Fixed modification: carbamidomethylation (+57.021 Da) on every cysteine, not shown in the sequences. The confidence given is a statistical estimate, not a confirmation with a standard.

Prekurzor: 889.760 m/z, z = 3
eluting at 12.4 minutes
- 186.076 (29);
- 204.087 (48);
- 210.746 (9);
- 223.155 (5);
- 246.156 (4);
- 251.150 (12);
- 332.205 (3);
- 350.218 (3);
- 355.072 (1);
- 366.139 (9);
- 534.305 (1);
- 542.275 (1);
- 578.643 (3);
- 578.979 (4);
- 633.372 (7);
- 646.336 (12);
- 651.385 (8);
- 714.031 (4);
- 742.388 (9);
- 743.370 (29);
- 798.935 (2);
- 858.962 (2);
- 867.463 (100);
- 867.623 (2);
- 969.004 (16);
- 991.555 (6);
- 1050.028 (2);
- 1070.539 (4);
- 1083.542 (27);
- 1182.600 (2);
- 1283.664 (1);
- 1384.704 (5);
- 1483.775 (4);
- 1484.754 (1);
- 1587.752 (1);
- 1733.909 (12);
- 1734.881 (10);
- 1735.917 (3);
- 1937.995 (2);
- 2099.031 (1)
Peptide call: HLVTTVPKDPEAAEAR plus O-linked sugar of composition HexNAc3Hex2 (+933.344 Da), site not determined
Estimated probability: 0.90
Labelled peaks: 186.08 (HexNAc-H2O), 204.09 (HexNAc), 223.16 (a2), 246.16 (y2), 251.15 (b2), 332.21 (b3-H2O), 350.22 (b3), 366.14 (HexHexNAc), 534.31 (b5-H2O), 542.28 (y10(2+)), 578.64 (Y0(3+)), 578.98 (Y0(3+) M+1), 633.37 (b6-H2O), 646.34 (Y1(3+)), 651.39 (b6), 742.39 (y14(2+)), 743.37 (y7), 798.94 (y15(2+)), 867.46 (Y0(2+)), 969.00 (Y1(2+)), 991.56 (b9), 1083.54 (y10), 1182.60 (y11), 1283.66 (y12), 1384.70 (y13), 1483.78 (y14), 1733.91 (Y0)

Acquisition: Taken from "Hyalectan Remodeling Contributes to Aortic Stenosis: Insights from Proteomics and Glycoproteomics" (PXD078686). Material from Homo sapiens was analysed. Experimental condition: material: aortic valve leaflet; extract: 4 M guanidine hydrochloride extract (core matrisome), deglycosylated. Protease: trypsin. How were the spectra acquired? On Q Exactive HF, using HCD.